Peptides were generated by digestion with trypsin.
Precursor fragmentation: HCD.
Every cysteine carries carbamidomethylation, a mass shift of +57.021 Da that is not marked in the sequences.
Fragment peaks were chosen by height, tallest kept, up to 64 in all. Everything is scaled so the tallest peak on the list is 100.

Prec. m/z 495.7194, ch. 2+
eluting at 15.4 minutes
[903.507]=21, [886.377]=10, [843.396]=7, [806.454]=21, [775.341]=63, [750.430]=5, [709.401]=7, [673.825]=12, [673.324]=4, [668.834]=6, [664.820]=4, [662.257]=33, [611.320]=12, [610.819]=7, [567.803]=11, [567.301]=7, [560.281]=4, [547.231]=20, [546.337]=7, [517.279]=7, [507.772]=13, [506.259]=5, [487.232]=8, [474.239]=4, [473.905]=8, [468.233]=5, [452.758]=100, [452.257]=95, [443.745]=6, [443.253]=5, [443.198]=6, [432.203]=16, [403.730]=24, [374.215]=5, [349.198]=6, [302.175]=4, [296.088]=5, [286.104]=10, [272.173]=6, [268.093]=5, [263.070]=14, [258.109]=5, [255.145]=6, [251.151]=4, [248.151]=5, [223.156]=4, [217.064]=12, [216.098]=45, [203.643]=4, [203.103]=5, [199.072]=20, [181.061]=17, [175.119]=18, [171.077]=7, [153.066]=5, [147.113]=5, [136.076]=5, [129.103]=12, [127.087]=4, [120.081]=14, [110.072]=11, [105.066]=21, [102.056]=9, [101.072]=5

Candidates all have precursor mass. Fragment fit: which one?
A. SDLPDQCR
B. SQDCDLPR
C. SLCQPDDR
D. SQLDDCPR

Option D. Matching the b and y ions to the spectrum gives 1 for A, 4 for B, 1 for C and 7 for D.

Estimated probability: 99%
Annotation:
m/z 101.072: imm. Q
m/z 175.119: y1
m/z 199.072: b2-17
m/z 216.098: b2
m/z 255.145: y2-17
m/z 272.173: y2
m/z 432.203: y3
m/z 443.198: y7-18^2+
m/z 547.231: y4
m/z 662.257: y5
m/z 775.341: y6
m/z 886.377: y7-17